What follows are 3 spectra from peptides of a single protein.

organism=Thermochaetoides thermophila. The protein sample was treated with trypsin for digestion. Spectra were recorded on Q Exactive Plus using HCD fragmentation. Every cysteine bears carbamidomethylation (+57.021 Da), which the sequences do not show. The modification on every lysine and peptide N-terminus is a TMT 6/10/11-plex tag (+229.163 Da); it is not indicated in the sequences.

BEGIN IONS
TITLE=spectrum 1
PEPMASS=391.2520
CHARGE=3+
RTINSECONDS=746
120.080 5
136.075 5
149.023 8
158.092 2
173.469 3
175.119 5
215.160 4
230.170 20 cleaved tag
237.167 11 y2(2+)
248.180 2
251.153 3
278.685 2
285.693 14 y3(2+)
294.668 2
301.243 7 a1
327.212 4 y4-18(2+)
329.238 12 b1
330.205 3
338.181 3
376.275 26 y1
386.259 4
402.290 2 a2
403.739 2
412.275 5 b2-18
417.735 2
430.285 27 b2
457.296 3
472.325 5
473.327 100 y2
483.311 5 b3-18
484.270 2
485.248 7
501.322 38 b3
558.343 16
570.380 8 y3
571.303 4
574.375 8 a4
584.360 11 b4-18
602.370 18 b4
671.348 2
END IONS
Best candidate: VTATPPK (near certain, 99%)

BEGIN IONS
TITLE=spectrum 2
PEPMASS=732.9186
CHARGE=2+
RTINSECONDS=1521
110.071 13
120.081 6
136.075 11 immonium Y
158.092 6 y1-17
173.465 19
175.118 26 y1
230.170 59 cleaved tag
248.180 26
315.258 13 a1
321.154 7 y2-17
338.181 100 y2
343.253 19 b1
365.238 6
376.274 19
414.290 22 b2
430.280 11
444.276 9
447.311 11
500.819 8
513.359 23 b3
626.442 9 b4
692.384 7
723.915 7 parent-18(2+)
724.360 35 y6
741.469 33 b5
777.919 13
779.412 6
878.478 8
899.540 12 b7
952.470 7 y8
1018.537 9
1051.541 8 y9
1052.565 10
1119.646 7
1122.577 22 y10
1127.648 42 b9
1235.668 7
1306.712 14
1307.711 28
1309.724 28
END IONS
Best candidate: IAVIDTGIDYR (near certain, 99%)

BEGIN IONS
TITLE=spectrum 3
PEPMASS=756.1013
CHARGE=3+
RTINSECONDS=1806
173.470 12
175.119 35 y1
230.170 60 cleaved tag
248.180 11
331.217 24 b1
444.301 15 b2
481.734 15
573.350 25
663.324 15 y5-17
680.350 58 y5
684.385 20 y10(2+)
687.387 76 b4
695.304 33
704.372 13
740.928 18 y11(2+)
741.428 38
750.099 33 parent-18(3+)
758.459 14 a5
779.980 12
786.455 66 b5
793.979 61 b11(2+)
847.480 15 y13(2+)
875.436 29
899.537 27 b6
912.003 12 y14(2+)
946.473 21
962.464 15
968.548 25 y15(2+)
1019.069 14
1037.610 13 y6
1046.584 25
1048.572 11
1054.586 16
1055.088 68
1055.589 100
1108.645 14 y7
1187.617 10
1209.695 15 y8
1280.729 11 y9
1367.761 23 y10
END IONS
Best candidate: TLENVLSATAKPNFFR (near certain, 99%)

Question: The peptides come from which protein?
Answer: Serine-type endopeptidase-like protein (CTHT_0039850, G0S8P3, Chaetomium thermophilum).

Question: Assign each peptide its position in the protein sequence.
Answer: IAVIDTGIDYR (157-167), TLENVLSATAKPNFFR (559-574), VTATPPK (693-699).

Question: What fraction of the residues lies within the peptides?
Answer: 34/919 residues (4%).